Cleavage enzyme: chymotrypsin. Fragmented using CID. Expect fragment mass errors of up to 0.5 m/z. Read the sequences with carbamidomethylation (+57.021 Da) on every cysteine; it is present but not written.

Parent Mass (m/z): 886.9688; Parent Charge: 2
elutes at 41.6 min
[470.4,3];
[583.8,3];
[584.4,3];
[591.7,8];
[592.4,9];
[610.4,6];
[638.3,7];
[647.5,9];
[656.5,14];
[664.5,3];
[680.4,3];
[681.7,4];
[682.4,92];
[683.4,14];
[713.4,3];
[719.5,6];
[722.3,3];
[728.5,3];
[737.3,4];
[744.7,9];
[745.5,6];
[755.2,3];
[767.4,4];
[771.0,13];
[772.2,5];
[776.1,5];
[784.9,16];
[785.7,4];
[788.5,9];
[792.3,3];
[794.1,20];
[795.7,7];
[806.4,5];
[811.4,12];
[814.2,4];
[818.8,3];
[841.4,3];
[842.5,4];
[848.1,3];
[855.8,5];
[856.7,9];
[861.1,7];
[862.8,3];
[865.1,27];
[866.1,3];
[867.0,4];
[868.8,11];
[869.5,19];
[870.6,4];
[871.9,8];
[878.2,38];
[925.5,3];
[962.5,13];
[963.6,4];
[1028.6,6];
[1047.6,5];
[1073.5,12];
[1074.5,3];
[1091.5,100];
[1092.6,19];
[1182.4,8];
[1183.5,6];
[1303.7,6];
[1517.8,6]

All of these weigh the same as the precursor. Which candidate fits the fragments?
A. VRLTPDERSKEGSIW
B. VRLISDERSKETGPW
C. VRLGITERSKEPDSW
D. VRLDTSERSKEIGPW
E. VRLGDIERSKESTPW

Pick A, VRLTPDERSKEGSIW. Ion types: b and y; matched: 14 for A, 3 for B, 5 for C, 2 for D and 3 for E.

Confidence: 0.99
Peak identities:
470.4 b4
647.5 b11-H2O++
656.5 b11++
664.5 b6-H2O
682.4 b6
683.4 b6 M+1
784.9 b14++
788.5 y7-H2O
806.4 y7
811.4 b7
878.2 parent-H2O++
962.5 y8
963.6 y8 M+1
1073.5 y9-H2O
1091.5 y9
1092.6 y9 M+1
1303.7 y11
1517.8 y13